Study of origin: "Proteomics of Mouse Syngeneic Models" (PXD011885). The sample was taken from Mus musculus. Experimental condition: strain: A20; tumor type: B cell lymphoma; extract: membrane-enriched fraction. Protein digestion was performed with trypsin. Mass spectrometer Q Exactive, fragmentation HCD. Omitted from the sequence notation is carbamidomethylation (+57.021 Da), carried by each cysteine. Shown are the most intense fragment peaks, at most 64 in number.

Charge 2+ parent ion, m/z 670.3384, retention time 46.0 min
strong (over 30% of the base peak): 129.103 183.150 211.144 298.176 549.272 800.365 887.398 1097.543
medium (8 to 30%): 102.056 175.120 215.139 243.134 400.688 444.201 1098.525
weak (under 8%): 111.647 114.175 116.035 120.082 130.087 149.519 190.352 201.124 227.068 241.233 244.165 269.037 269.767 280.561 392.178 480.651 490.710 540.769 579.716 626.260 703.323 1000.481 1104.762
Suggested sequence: IEPISPNGNQDR
Match confidence: almost certain
Lower-ranked matches: none close
Formula: C55H90N18O21; Theoretical neutral mass: 1338.6528 Da; Precursor mass error: +7.1 ppm; Intensity explained: 81%; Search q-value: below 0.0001; Source protein: human endogenous retrovirus K endopeptidase (gag, Q61213); Position in protein: 810-821; Precursor neutral mass: 1338.662 Da; Stretches of unproven order: I1-E2, N7-D11
Annotation: E immonium 102.056; y1 175.120; internal-PI-28 183.150; internal-IS 201.124; internal-PI 211.144; a2 215.139; b2 243.134; internal-PIS 298.176; y7-17^2 392.178; y7^2 400.688; y8^2 444.201; y10^2 549.272; y6 703.323; y7 800.365; y8 887.398; y9 1000.481; y10 1097.543